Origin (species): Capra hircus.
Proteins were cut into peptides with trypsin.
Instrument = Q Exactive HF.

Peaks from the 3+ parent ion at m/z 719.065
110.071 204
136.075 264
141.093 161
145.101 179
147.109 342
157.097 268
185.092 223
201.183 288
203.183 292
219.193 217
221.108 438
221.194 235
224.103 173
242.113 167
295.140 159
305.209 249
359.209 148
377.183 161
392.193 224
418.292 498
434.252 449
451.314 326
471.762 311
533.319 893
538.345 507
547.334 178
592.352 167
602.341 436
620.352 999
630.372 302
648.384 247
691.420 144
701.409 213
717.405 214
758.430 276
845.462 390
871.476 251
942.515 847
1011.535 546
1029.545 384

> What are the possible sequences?
(itraq8)-LDSPPGASLAPSGYSK(itraq8)
Confidence: 99%

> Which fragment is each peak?
136.075 → immonium Y
157.097 → int(SP-CO)
185.092 → int(SP)
224.103 → int(PSG-H2O)
242.113 → int(PSG)
305.209 → intact tag
418.292 → b1+
451.314 → y1+
471.762 → y6++
533.319 → b2+
538.345 → y2+
592.352 → a3+
602.341 → b3-H2O+
620.352 → b3+
701.409 → y3+
717.405 → b4+
758.430 → y4+
845.462 → y5+
871.476 → b6+
942.515 → b7+
1011.535 → b8-H2O+
1029.545 → b8+

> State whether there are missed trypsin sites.
None present.

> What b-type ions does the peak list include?
b1, b2, b3, b4, b6, b7 and b8.